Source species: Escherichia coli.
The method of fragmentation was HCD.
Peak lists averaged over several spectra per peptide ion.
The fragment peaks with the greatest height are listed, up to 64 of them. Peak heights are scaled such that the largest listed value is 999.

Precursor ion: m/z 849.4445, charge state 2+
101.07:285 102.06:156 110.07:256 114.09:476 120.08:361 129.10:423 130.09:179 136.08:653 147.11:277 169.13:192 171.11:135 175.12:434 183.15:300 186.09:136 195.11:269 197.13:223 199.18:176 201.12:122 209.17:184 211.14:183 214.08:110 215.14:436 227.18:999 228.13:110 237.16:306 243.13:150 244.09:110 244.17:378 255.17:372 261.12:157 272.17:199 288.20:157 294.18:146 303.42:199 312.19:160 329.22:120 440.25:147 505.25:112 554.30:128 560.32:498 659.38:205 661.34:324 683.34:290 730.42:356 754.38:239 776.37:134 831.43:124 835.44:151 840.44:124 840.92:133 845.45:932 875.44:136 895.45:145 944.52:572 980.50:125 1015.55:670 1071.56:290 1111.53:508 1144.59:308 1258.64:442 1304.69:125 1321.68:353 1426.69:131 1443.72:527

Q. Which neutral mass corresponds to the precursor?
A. Take the m/z, subtract 1.00728, multiply what remains by 2, and you get 1696.874 Da.

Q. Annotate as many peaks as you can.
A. y1 175.12, y2 288.20, y5 560.32, y6 659.38, y7 730.42, y8 845.45, y9 944.52, y10 1015.55, y11 1144.59, y12 1258.64, y14 1443.72, b2 255.17, b3 312.19, b4 440.25, b5 554.30, b6 683.34, b7 754.38, y14-NH3 1426.69, b2-H2O 237.16, b3-H2O 294.18, b8-H2O 835.44, a1 114.09, a2 227.18, prec-H2O(2+) 840.44, prec-NH3(2+) 840.92, internal IG 171.11, internal GQ 186.09, internal NE 244.09, imm. Q 101.07, imm. E 102.06

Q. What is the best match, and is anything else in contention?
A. {"(+42.01)-VIGQNEAVDAVSNAIR": "99%"}